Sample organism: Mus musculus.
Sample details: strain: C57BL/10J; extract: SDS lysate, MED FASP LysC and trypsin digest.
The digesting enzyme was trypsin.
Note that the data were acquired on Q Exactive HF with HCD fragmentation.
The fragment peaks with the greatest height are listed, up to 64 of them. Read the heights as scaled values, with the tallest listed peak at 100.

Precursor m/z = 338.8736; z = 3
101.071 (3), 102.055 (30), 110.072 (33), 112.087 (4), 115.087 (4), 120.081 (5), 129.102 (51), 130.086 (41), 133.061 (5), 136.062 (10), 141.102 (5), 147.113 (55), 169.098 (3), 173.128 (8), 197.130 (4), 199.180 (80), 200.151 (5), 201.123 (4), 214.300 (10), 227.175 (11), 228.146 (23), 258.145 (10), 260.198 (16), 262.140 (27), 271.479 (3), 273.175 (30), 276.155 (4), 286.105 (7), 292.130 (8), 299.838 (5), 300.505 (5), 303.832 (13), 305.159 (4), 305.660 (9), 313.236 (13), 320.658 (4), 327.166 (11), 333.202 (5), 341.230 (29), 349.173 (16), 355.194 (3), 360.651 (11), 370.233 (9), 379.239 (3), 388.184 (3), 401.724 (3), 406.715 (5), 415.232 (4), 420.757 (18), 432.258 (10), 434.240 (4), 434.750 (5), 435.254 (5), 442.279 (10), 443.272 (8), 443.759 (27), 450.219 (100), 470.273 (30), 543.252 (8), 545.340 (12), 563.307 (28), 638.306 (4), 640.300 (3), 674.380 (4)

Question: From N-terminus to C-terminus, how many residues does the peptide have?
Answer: Peptide length = 8 residues.

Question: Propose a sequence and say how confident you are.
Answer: {"RALEIREK": "99%"}

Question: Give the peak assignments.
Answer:
- imm. E, 102.055
- imm. R-17, 112.087
- y(1)-18, 129.102
- y(1)-17, 130.086
- y(1), 147.113
- a(2), 200.151
- b(2), 228.146
- y(2)-18, 258.145
- y(4)(2+), 273.175
- y(2), 276.155
- a(3), 313.236
- parent-17(3+), 333.202
- b(3), 341.230
- b(6)(2+), 370.233
- y(3)-17, 415.232
- y(7)-18(2+), 420.757
- y(3), 432.258
- b(7)(2+), 434.750
- b(7)(2+)+i, 435.254
- a(4), 442.279
- b(4), 470.273
- y(4), 545.340
- y(5), 674.380